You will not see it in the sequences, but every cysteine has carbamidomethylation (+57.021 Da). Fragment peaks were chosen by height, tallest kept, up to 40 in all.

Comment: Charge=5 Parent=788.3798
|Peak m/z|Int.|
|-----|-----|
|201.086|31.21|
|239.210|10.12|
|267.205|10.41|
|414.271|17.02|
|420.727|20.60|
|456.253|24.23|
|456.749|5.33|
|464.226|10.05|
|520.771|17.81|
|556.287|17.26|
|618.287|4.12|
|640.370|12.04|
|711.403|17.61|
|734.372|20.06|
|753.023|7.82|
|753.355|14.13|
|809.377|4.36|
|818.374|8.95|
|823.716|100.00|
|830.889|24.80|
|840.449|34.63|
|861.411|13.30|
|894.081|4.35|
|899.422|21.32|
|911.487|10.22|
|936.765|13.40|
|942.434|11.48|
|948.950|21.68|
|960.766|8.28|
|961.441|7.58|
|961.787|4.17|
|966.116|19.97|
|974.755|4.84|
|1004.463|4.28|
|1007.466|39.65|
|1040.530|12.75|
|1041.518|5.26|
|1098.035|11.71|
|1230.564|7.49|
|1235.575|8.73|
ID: (ac)-LLFPEAEAEAENLPDDKPQQPTRPQEQSTGDTMGR (90%)
Modifications: acetylation on the N-terminus
Elemental formula: C166H261N47O62S
Theoretical neutral mass: 3936.8436 Da
Precursor error: +4.8 ppm
Share of listed intensity explained: 41%
Bonds covered: 9 of 34
Source protein: Outer kinetochore KNL1 complex subunit ZWINT (ZWINT, O95229)
Protein positions: 223-257
Measured neutral mass: 3936.863 Da
Stretches of unproven order: L1-E9, P14-D15, D16-K17, P18-Q20, P21-D31, T32-R35
Marked peaks:
mz,ion
464.226,y4
753.023,y20^3
753.355,y20^3 isotope
823.716,y22^3
830.889,y15^2
861.411,y23^3
899.422,y24^3
942.434,y25^3
966.116,y26^3
1007.466,y18^2

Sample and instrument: organism=Homo sapiens. Protein cleavage by trypsin. MS/MS fragmentation: HCD.